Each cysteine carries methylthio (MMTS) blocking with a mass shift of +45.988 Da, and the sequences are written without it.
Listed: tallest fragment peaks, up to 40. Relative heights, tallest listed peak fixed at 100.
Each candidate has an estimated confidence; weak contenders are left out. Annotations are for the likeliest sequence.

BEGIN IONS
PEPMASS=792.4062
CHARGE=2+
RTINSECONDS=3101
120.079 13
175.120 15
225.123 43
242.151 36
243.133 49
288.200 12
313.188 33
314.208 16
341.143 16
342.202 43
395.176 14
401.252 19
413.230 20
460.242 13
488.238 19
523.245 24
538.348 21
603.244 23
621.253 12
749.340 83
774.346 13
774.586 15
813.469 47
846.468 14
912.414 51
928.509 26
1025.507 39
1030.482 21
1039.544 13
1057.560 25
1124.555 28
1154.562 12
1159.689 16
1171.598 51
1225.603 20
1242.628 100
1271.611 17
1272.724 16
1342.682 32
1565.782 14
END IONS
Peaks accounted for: 523.245 -> y4, 749.340 -> y6 +PE, 912.414 -> y7 +Y, 1025.507 -> y8 +I, 1124.555 -> y9 +V, 1271.611 -> y10 +F, 1342.682 -> y11 +A, 242.151 -> b2 +IQ, 313.188 -> b3 +A, 225.123 -> b2-NH3, 603.244 -> int. PENFD, 120.079 -> imm. F
Putative peptide: IQAFVIYPENFDK
Match probability: 99%
Mods: none
Monoisotopic mass: 1582.8031 Da
Share of listed intensity explained: 39%
Cleavages seen: 7 of 12
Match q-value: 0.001
Measured neutral mass: 1582.798 Da

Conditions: The digestion used trypsin. Run on TripleTOF 5600.